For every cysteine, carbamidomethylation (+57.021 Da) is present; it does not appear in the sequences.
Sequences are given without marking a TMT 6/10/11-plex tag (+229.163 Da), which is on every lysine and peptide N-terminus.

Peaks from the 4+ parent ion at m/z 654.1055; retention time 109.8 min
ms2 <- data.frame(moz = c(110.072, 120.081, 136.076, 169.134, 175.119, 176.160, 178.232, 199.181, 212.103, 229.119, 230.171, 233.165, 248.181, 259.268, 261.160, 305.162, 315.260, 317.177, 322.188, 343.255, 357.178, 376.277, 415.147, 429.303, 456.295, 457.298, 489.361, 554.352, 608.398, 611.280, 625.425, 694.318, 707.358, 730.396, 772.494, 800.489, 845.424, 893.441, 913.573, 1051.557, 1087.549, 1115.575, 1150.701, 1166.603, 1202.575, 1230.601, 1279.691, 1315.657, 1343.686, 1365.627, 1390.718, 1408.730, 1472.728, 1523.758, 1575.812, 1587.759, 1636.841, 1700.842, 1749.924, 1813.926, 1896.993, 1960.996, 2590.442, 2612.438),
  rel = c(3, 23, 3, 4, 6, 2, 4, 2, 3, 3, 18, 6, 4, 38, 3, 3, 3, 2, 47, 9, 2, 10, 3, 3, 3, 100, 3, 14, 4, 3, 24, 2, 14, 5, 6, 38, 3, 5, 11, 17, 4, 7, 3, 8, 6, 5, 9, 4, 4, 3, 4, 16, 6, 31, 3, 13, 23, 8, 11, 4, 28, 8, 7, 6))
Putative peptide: LNPVFLLDEIDKM(ox)SSDFR - 0.99
Monoisotopic mass: 2612.3926 Da; Taxon: Bacillus subtilis
Assignments:
m/z 175.119: y1
m/z 322.188: y2
m/z 611.280: y5
m/z 1115.575: y7
m/z 1230.601: y8
m/z 1343.686: y9
m/z 1472.728: y10
m/z 1587.759: y11
m/z 1700.842: y12
m/z 1813.926: y13
m/z 1960.996: y14
m/z 343.255: b1
m/z 457.298: b2
m/z 554.352: b3
m/z 800.489: b5
m/z 913.573: b6
m/z 305.162: y2-NH3
m/z 694.318: y6-CH4SO
m/z 1166.603: y8-CH4SO
m/z 1279.691: y9-CH4SO
m/z 1408.730: y10-CH4SO
m/z 1523.758: y11-CH4SO
m/z 1636.841: y12-CH4SO
m/z 1749.924: y13-CH4SO
m/z 1896.993: y14-CH4SO
m/z 315.260: a1
m/z 429.303: a2
m/z 772.494: a5
m/z 212.103: int NP
m/z 229.119: int LD
m/z 233.165: int FL-CO
m/z 261.160: int FL
m/z 707.358: int DKM(ox)S
m/z 120.081: Imm-F
m/z 230.171: whole tag

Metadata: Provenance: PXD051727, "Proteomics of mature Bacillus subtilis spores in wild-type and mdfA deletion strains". Sample source (organism): Bacillus subtilis PY79. Experimental condition: strain: PY79; material: mature spores; extract: high pH reversed-phase peptide fraction; fraction: 5. The protease used was trypsin. Acquisition was done on Orbitrap Fusion.